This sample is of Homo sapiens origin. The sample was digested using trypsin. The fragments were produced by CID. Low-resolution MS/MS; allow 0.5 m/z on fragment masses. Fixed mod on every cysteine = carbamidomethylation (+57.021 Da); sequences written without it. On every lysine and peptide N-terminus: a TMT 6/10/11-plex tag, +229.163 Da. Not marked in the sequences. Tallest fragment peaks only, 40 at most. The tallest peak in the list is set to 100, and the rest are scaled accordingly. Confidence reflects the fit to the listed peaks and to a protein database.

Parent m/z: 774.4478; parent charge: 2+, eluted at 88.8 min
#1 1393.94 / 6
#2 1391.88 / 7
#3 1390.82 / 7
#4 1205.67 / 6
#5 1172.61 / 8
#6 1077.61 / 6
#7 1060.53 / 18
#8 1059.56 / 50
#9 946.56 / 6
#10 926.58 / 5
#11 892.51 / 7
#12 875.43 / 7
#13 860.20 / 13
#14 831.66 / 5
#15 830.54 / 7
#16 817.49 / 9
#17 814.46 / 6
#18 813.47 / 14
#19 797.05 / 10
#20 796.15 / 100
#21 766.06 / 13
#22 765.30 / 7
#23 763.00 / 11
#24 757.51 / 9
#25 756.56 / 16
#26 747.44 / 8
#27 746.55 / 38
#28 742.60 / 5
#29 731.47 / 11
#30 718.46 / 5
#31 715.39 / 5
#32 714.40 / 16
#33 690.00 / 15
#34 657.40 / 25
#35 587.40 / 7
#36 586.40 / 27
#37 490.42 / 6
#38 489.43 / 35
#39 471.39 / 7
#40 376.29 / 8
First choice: LQMEVNDIK
Certainty: 0.99
Modified residues: only the fixed ones | Formula: C62[13C]8H120N14[15N]2O20S | Calculated mass: 1546.8795 Da | Mass error: +1.0 ppm | Matched intensity: 40% | Species: Homo sapiens | Residues whose order the peaks leave open: N6-D7
Annotated peaks: y1 = 376.29 | y2 = 489.43 | y2 13C = 490.42 | y3-H2O = 586.40 | b4-NH3 = 714.40 | b4-NH3 13C = 715.39 | y4 = 718.46 | b4 = 731.47 | b5-NH3 = 813.47 | b5-NH3 13C = 814.46 | y5 = 817.49 | b5 = 830.54 | b6-H2O = 926.58 | y6 = 946.56 | b7 = 1059.56 | y7 = 1077.61 | b8 = 1172.61 | y8 = 1205.67